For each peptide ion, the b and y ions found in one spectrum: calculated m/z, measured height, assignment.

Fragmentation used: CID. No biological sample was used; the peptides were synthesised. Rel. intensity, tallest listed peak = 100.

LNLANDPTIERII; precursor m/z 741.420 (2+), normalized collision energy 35
228.134	8	b2
245.186	2	y2
341.218	10	b3
401.287	18	y3
412.255	8	b4
526.298	7	b5
530.330	39	y4
535.796	1	y9(2+)
571.314	3	y10(2+)
619.330	28	b11(2+)
627.856	26	y11(2+)
641.325	39	b6
643.414	9	y5
675.872	43	b12(2+)
684.878	15	y12(2+)
839.426	4	b8
841.514	100	y7
952.510	11	b9
956.541	29	y8
1070.584	46	y9
1081.552	7	b10
1141.621	29	y10
1237.654	6	b11
1254.705	10	y11

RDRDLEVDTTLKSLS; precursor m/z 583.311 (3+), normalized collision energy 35
219.134	2	y2
272.135	21	b2
328.677	1	b5(2+)
393.199	7	b6(2+)
428.236	2	b3
434.261	4	y4
442.733	5	b7(2+)
482.271	3	y9(2+)
500.246	58	b8(2+)
543.263	9	b4
547.345	4	y5
550.770	3	b9(2+)
601.294	9	b10(2+)
657.836	76	b11(2+)
721.884	100	b12(2+)
738.899	5	y13(2+)
749.440	8	y7
765.400	5	b13(2+)
821.942	2	b14(2+)
884.458	2	b7
963.536	1	y9
999.485	2	b8
1205.662	3	y11

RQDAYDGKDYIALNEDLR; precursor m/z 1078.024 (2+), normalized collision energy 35
400.194	11	b3
403.230	2	y3
471.231	2	b4
606.768	2	b10(2+)
634.294	5	b5
646.315	1	y5
749.321	100	b6
759.400	2	y6
806.343	2	b7
830.437	3	y7
934.438	6	b8
935.945	1	y16(2+)
943.521	2	y8
990.969	3	b17(2+)
999.974	3	y17(2+)
1049.465	29	b9
1106.584	44	y9
1221.611	6	y10
1325.612	2	b11
1349.706	1	y11
1396.649	1	b12
1406.727	99	y12
1521.754	5	y13
1752.819	2	b15
1755.855	11	y15
1867.846	19	b16
1870.882	2	y16
1980.930	2	b17

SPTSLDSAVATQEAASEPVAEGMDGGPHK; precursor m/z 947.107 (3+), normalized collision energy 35
286.140	1	b3
371.171	1	y7(2+)
373.172	4	b4
381.224	2	y3
399.682	2	y8(2+)
438.246	3	y4
464.203	2	y9(2+)
486.256	7	b5
495.267	14	y5
499.722	3	y10(2+)
549.256	2	y11(2+)
597.782	30	y12(2+)
601.283	12	b6
610.294	7	y6
662.304	6	y13(2+)
688.315	7	b7
705.820	11	y14(2+)
741.335	21	y7
759.352	17	b8
776.857	7	y16(2+)
798.356	22	y8
841.378	16	y17(2+)
858.420	32	b9
905.407	18	y18(2+)
927.399	16	y9
929.457	59	b10
955.931	4	y19(2+)
991.450	71	y20(2+)
998.436	18	y10
1030.505	6	b11
1040.984	78	y21(2+)
1076.502	39	y22(2+)
1097.504	6	y11
1120.018	50	y23(2+)
1158.564	8	b12
1177.532	100	y24(2+)
1194.557	81	y12
1234.074	15	y25(2+)
1277.590	37	y26(2+)
1287.606	9	b13
1323.600	9	y13
1328.114	9	y27(2+)
1347.103	2	b28(2+)
1358.643	3	b14
1376.640	1	y28(2+)
1410.632	12	y14
1429.681	5	b15
1481.669	5	y15
1516.713	2	b16
1552.706	5	y16
1645.755	6	b17
1681.749	2	y17

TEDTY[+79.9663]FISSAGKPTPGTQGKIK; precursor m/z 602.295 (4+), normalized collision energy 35
231.098	7	b2
244.485	1	y7(3+)
276.836	2	y8(3+)
310.519	1	y9(3+)
346.124	4	b3
385.568	1	y11(3+)
414.751	8	y8(2+)
428.254	1	y13(3+)
445.313	6	y4
447.172	2	b4
457.265	5	y14(3+)
486.275	12	y15(3+)
513.801	7	y10(2+)
523.970	2	y16(3+)
573.372	12	y5
577.848	6	y11(2+)
606.359	2	y12(2+)
641.878	10	y13(2+)
654.003	6	y18(3+)
674.420	2	y6
685.394	19	y14(2+)
687.685	24	y19(3+)
690.202	4	b5
716.328	17	b20(3+)
726.028	100	y20(3+)
728.910	25	y15(2+)
731.441	4	y7
739.316	2	b13(2+)
754.023	4	b21(3+)
769.042	4	y21(3+)
785.452	5	y16(2+)
789.840	2	b14(2+)
828.494	5	y8
837.270	12	b6
838.366	6	b15(2+)
858.986	3	y17(2+)
950.354	4	b7
980.501	3	y18(2+)
981.430	1	b18(2+)
1026.594	4	y10

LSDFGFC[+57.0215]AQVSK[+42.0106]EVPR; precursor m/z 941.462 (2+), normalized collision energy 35
272.172	21	y2
316.150	2	b3
371.240	15	y3
463.219	6	b4
500.283	19	y4
520.240	3	b5
608.311	5	y10(2+)
667.309	10	b6
670.388	25	y5
681.845	10	y11(2+)
710.356	9	y12(2+)
756.345	6	b13(2+)
757.420	100	y6
783.890	21	y13(2+)
805.880	4	b14(2+)
827.339	20	b7
841.404	14	y14(2+)
854.406	4	b15(2+)
856.489	41	y7
898.376	18	b8
984.547	41	y8
1026.435	19	b9
1055.584	39	y9
1125.503	38	b10
1212.535	10	b11
1215.615	58	y10
1362.683	11	y11
1382.641	19	b12
1419.705	22	y12
1511.683	18	b13
1566.773	2	y13
1610.752	60	b14
1707.805	3	b15